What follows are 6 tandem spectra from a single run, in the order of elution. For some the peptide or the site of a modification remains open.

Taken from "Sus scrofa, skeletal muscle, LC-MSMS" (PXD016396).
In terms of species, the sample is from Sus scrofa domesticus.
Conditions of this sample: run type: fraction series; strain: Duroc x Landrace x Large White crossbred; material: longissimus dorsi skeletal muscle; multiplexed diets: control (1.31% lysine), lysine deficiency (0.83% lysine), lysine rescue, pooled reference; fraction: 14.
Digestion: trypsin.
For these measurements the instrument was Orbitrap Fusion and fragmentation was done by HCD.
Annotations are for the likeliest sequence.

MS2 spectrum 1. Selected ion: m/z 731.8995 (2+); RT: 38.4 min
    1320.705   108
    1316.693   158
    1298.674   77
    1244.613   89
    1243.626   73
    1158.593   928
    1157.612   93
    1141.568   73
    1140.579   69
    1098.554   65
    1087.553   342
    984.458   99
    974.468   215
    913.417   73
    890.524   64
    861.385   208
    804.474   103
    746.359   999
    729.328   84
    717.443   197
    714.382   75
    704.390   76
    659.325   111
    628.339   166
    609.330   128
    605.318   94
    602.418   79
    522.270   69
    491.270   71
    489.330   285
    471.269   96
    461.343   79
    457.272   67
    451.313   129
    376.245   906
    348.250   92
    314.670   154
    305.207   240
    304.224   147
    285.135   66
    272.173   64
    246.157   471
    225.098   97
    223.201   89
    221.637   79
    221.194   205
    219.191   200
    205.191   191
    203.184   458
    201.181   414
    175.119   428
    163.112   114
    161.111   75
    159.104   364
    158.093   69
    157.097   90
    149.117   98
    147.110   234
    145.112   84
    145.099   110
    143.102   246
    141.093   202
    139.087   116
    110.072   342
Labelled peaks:
y6: 746.359
b1: 376.245
y2: 246.157
y1: 175.119
y9: 1087.553
immonium H: 110.072
b2: 489.330
y8: 974.468
y7: 861.385
b4: 717.443
b8++: 609.330
y5: 659.325
b5: 804.474
internal SH: 225.098
b6++: 471.269
a1: 348.250
y6-NH3: 729.328
b3: 602.418
a2: 461.343
y4: 522.270
y1-NH3: 158.093
internal HF: 285.135
Suggested sequence: [iTRAQ8plex]-ALIDSHFEAR [very high]
Precursor error: -2.6 ppm | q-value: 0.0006 | Organism: Sus scrofa | Observed mass: 1461.784 Da

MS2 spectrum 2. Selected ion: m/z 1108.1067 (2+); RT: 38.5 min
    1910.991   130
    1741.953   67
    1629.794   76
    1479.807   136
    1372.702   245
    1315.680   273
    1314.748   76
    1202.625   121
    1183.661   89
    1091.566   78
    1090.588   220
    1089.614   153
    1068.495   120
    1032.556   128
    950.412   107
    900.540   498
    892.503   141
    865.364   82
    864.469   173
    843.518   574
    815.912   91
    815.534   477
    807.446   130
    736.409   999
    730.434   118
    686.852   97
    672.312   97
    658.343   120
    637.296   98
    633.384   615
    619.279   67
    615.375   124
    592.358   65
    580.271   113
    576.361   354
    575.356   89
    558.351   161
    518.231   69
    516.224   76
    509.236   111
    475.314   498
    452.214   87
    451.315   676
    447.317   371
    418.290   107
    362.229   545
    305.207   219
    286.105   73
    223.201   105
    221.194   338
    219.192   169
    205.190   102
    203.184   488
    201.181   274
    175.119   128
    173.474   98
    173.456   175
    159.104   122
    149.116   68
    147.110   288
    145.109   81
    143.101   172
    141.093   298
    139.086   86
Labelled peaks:
y4: 736.409
y1: 451.315
b4: 633.384
b6: 843.518
b1: 362.229
b2: 475.314
b7: 900.540
a2: 447.317
b3: 576.361
y11: 1315.680
y12: 1372.702
y6: 864.469
b3-H2O: 558.351
b14: 1479.807
y5: 807.446
y8: 1032.556
b4-H2O: 615.375
y10: 1202.625
y11++: 658.343
b5: 730.434
internal P[Oxidation]P[Oxidation]GPAG: 509.236
y12++: 686.852
b10: 1183.661
internal P[Oxidation]P[Oxidation]GPA: 452.214
Suggested sequence: [iTRAQ8plex]-GLTGPIGP[Oxidation]P[Oxidation]GPAGAP[Oxidation]GDK[iTRAQ8plex] [moderate]
Observed mass: 2214.199 Da

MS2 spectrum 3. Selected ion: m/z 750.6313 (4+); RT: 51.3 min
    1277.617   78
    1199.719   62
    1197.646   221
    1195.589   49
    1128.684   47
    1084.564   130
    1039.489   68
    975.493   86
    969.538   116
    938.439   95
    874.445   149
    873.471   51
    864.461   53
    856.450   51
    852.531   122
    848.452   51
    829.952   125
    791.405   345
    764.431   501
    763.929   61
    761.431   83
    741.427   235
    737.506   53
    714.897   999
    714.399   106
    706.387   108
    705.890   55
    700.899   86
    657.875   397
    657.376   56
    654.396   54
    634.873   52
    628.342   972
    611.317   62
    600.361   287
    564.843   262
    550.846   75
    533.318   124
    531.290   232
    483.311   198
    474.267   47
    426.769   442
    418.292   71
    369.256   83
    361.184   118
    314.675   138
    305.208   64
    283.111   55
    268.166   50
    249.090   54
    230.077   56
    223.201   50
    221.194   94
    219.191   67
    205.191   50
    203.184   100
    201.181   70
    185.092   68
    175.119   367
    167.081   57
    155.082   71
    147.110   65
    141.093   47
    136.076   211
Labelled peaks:
b7++: 714.897
y6: 628.342
b8++: 764.431
b2++: 426.769
b6++: 657.875
y1: 175.119
y7: 791.405
b5++: 600.361
b4++: 564.843
y5: 531.290
immonium Y: 136.076
b3++: 483.311
y6++: 314.675
b9++: 829.952
b2: 852.531
y3: 361.184
b7-NH3++: 706.387
y8: 938.439
b1++: 369.256
internal PG: 155.082
y9: 1039.489
b5: 1199.719
y6-NH3: 611.317
internal N[Deamidated]N: 230.077
b7-H2O++: 705.890
internal TM[Oxidation]: 249.090
b1: 737.506
b10-H2O++: 864.461
b10++: 873.471
internal PGI: 268.166
y4: 474.267
b4: 1128.684
Suggested sequence: [iTRAQ8plex]-K[iTRAQ8plex]DLYAN[Deamidated]NVMSGGTTM[Oxidation]YPGIADR [high]; or [iTRAQ8plex]-K[iTRAQ8plex]DLYANN[Deamidated]VMSGGTTM[Oxidation]YPGIADR [very low]
Precursor error: -1.0 ppm | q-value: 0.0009 | Observed mass: 2998.496 Da

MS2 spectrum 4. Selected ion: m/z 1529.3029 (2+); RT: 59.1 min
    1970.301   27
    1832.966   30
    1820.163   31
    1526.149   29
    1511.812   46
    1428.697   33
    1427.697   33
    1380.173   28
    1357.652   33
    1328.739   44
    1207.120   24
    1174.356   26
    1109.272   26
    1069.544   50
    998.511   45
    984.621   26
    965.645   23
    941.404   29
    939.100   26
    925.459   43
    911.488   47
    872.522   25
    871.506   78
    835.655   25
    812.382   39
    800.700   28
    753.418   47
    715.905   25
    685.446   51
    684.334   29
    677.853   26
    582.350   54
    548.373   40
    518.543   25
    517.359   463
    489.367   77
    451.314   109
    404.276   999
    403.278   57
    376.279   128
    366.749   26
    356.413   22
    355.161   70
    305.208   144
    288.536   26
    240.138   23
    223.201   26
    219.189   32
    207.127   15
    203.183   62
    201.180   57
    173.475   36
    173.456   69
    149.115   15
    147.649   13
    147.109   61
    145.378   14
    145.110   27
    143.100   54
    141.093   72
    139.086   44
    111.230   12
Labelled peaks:
b1: 404.276
b2: 517.359
whole tag: 305.208
a1: 376.279
y1: 451.314
b6: 871.506
a2: 489.367
y2: 582.350
b4: 685.446
y8: 1069.544
y4: 753.418
y6: 911.488
b12-NH3: 1511.812
y7: 998.511
b10: 1328.739
y12 isotope: 1428.697
y12: 1427.697
Suggested sequence: [iTRAQ8plex]-VIPAADLSEQISTAGTEASGTGNMK[iTRAQ8plex] with an M+1 precursor [very high]
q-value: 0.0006 | Observed mass: 3056.591 Da (M+1 peak)

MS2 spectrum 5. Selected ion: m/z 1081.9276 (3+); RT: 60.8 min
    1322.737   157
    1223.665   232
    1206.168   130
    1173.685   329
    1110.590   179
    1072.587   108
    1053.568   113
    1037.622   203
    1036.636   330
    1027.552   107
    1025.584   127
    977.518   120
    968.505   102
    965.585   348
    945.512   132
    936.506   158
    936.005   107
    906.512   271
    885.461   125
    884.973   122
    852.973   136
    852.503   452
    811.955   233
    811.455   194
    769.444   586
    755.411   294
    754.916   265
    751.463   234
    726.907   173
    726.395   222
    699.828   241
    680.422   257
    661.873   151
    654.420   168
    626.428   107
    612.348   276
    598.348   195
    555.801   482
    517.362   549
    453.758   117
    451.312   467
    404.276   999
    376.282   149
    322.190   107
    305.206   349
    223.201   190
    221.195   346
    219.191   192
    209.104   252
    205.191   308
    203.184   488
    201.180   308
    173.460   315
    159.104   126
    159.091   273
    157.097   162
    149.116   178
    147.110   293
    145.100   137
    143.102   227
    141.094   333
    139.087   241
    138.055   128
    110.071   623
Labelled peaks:
b1: 404.276
immonium H: 110.071
b4: 769.444
b2: 517.362
b7++: 555.801
y1: 451.312
y5: 852.503
y6: 965.585
y7: 1036.636
y8: 1173.685
b11++ isotope: 755.411
b8++: 612.348
b5: 906.512
b11++: 754.916
y3: 680.422
y4: 751.463
b12++ isotope: 811.955
b8: 1223.665
b10++: 726.395
b12++: 811.455
b7: 1110.590
b3: 654.420
b9: 1322.737
b9++: 661.873
a1: 376.282
b13++: 884.973
b5++: 453.758
b6: 1053.568
a3: 626.428
Suggested sequence: [iTRAQ8plex]-VIHDHFGIVEGLM[Oxidation]TTVHAITATQK[iTRAQ8plex] with an M+1 precursor [very high]
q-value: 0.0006 | Observed mass: 3242.761 Da (M+1 peak)

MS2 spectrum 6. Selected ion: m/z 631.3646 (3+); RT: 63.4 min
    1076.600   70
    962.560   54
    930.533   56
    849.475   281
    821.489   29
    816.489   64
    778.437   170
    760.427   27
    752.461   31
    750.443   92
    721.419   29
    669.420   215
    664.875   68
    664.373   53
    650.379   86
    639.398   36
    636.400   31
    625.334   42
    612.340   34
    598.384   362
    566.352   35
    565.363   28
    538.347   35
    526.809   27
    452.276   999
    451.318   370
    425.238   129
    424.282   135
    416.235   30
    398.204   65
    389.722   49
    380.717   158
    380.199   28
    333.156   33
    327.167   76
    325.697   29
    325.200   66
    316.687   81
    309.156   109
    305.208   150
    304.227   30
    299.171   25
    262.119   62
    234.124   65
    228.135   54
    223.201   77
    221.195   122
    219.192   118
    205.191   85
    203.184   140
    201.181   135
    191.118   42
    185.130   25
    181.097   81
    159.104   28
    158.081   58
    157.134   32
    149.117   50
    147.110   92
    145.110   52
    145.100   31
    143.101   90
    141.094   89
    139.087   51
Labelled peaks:
b1: 452.276
y1: 451.318
y2: 598.384
b5: 849.475
y3: 669.420
b4: 778.437
a1: 424.282
internal PTQ-H2O: 309.156
a4: 750.443
b3: 650.379
internal PTQ: 327.167
b7: 1076.600
internal PTQA: 398.204
internal NF-CO: 234.124
y4: 816.489
internal NF: 262.119
y5: 930.533
b6: 962.560
internal LN: 228.135
internal NFA: 333.156
b4-H2O: 760.427
internal ALN: 299.171
Suggested sequence: [iTRAQ8plex]-FPTQALNFAFK[iTRAQ8plex] [very high]
Precursor error: -5.2 ppm | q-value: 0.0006 | Observed mass: 1891.072 Da